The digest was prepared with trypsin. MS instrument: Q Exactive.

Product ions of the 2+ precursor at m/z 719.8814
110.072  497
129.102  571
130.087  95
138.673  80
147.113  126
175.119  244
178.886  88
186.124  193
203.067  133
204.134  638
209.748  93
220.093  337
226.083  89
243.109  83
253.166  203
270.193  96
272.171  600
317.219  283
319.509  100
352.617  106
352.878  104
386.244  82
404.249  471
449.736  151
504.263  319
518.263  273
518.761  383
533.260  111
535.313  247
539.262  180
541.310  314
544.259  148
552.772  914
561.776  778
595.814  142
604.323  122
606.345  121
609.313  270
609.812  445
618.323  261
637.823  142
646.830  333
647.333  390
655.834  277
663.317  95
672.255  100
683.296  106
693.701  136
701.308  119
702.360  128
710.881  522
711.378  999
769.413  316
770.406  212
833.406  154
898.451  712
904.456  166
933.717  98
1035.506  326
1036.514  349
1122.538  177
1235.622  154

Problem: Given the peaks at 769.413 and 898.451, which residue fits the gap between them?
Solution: It works out to 129.038, which fits glutamate (E) (residue mass 129.043).

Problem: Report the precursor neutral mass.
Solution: 1437.748 Da, obtained as 2 × (m/z − 1.00728).

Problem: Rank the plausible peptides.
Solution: LRQHAYEHSLGK
Posterior probability: 0.99

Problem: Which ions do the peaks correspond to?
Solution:
y(1)	147.113
y(2)	204.134
y(3)	317.219
y(4)	404.249
y(5)	541.310
y(7)	833.406
y(8)	904.456
b(2)	270.193
b(4)	535.313
b(5)	606.345
b(6)	769.413
b(7)	898.451
b(7)^2	449.736
b(8)	1035.506
b(8)^2	518.263
b(9)	1122.538
b(9)^2	561.776
b(10)	1235.622
b(10)^2	618.323
b(11)^2	646.830
y(1)-H2O	129.102
y(1)-NH3	130.087
y(2)-H2O	186.124
y(4)-H2O	386.244
b(2)-NH3	253.166
b(9)-H2O^2	552.772
b(10)-H2O^2	609.313
b(10)-NH3^2	609.812
b(11)-H2O^2	637.823
precursor-H2O^2	710.881
precursor-NH3^2	711.378
H immonium	110.072
b(11)^2 13C	647.333
b(8) 13C	1036.514

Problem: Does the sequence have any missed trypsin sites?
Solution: 1, located after R2.

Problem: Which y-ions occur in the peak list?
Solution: y1, y2, y3, y4, y5, y7 and y8.

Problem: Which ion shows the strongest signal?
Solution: The ion precursor-NH3^2 accounts for m/z 711.378: the whole peptide after loss of ammonia.

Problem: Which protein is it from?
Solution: Perilipin-3 (PLIN3, O60664, Homo sapiens), residues 246 to 257.